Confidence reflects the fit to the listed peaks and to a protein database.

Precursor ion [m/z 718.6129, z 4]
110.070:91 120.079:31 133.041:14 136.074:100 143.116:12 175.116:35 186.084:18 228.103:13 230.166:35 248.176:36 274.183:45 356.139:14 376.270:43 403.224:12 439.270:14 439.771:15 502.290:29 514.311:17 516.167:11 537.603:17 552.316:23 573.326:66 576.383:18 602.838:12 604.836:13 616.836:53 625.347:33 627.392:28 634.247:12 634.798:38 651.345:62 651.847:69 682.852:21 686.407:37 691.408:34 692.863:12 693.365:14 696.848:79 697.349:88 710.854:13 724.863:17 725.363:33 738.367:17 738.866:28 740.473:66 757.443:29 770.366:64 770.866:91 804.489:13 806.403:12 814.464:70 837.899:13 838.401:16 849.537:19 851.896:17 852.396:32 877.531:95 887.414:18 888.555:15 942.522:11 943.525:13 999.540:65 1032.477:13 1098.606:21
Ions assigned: {"175.12": "y1 +R", "274.18": "y2 +V", "403.22": "y3 +E", "502.29": "y4 +V", "573.33": "y5 +A", "686.41": "y6 +L", "757.44": "y7 +A", "814.46": "y8 +G", "942.52": "y9 +Q", "999.54": "y10 +G", "1098.61": "y11 +V", "514.31": "b3 +(+229.16)-VGQ", "627.39": "b4 +I", "740.47": "b5 +L", "877.53": "b6 +H", "439.27": "b6++", "552.32": "b8++ +PE", "616.84": "b9++ +E", "696.85": "b10++ +C(+57.02)", "770.37": "b11++ +M(+15.99)", "851.90": "b12++ +Y", "887.41": "b13++ +A", "849.54": "a6", "186.08": "internal-GQ", "356.14": "internal-PEE", "516.17": "internal-PEEC(+57.02)", "110.07": "imm H", "133.04": "imm C(cam)", "136.07": "imm Y", "230.17": "intact tag", "439.77": "b6++ iso1", "697.35": "b10++ iso1", "770.87": "b11++ iso1", "852.40": "b12++ iso1", "943.53": "y9 iso1"}
Likeliest peptide: (+229.16)-VGQILHPEEC(+57.02)M(+15.99)YAVGQGALAVEVR - 99%
Mods: a TMT 6/10/11-plex tag on the N-terminus, carbamidomethylation on C10 and oxidation on M11
Chemical formula: C122[13C]4H204N33[15N]O38S2
Monoisotopic mass: 2870.4622 Da
Intensity explained: 68%
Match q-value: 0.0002
Source protein: Porphobilinogen deaminase (Hmbs, P22907)
Position in protein: 202-225
Protein's organism: Mus musculus
Precursor neutral mass: 2870.422 Da
Order not fixed by the main ion series: V1-Q3, P7-E8

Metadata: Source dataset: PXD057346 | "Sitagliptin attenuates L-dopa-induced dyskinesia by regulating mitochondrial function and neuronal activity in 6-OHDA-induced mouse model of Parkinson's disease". The sample derives from Mus musculus. Sample details: run type: fraction series; material: striatum; mixed conditions: vehicle + L-dopa and sitagliptin + L-dopa; fraction: fraction 03. Enzyme used for proteolysis: trypsin. Fragmentation was carried out by HCD, with Orbitrap Exploris 240 as the instrument.